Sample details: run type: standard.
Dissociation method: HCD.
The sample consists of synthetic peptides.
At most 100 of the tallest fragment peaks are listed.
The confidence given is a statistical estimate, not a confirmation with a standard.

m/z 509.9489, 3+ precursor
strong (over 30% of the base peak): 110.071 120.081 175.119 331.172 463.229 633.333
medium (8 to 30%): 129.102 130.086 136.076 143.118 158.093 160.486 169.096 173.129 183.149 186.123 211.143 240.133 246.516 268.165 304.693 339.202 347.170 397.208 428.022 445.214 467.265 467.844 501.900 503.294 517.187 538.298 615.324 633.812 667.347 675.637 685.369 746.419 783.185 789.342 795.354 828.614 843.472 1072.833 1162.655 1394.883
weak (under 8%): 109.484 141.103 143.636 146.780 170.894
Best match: APAVAGAFPLGLNSSR
Conf.: 0.99
Elemental formula: C68H110N20O20 | Theoretical neutral mass: 1526.8205 Da | Mass error: +2.8 ppm | Residues whose order the peaks leave open: A1-P2, A5-G6, G11-L12, N13-S15
What each peak is: y(1) at 175.119, y(4) at 463.229, y(6) at 633.333, y(7) at 746.419, y(8) at 843.472, b(2) at 169.096, b(3) at 240.133, b(4) at 339.202, b(6) at 467.265, b(7) at 538.298, b(8) at 685.369, y(1)-17 at 158.093, y(3)-18 at 331.172, y(4)-18 at 445.214, y(6)-18 at 615.324, b(8)-18 at 667.347, a(2) at 141.103, internal-PL-28 at 183.149, internal-PL at 211.143, internal-PAV at 268.165, internal-AGAF at 347.170, immonium F at 120.081